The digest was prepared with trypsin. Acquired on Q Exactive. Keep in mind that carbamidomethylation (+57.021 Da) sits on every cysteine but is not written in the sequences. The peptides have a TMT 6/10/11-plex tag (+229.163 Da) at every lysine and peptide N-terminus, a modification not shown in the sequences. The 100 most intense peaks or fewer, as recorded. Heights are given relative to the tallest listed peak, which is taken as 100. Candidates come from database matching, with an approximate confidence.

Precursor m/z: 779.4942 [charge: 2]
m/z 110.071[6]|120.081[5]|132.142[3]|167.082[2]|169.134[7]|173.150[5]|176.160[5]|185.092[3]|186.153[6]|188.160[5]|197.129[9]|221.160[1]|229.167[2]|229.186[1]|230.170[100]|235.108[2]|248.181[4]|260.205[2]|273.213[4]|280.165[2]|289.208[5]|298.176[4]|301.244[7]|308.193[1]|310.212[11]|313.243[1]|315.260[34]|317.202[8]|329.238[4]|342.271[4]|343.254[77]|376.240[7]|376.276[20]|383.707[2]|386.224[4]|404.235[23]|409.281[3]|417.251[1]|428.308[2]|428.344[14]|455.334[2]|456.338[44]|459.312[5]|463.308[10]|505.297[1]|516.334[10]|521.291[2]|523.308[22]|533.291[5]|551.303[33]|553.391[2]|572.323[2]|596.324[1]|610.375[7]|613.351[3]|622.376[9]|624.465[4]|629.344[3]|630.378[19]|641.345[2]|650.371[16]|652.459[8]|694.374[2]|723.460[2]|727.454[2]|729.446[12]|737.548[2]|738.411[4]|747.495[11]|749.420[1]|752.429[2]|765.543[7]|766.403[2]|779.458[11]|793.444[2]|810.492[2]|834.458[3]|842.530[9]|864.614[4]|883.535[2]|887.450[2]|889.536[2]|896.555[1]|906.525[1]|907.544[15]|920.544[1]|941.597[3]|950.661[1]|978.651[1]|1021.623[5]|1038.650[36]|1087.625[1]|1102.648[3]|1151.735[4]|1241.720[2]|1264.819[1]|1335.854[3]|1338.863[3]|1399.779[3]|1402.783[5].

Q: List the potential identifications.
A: LIPVLVNGM[Oxidation]K
P(correct): 99%
Alternative assignments: none

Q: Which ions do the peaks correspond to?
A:
230.170,tag ion
310.212,internal IPV
315.260,a1
343.254,b1
376.276,y1
409.281,internal PVLV
428.344,a2
456.338,b2
459.312,y2-CH4SO
505.297,y2-H2O
516.334,y3-CH4SO
523.308,y2
553.391,b3
624.465,a4
630.378,y4-CH4SO
652.459,b4
694.374,y4
729.446,y5-CH4SO
737.548,a5
747.495,parent-CH4SO^2
765.543,b5
793.444,y5
842.530,y6-CH4SO
864.614,b6
906.525,y6
941.597,y7-CH4SO
950.661,a7
978.651,b7
1038.650,y8-CH4SO
1102.648,y8
1151.735,y9-CH4SO

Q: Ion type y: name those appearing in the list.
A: y1, y2, y4, y5, y6 and y8.

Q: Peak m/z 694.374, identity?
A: Peak m/z 694.374 -> y4: the last 4 residues (NGMK), charge 1+.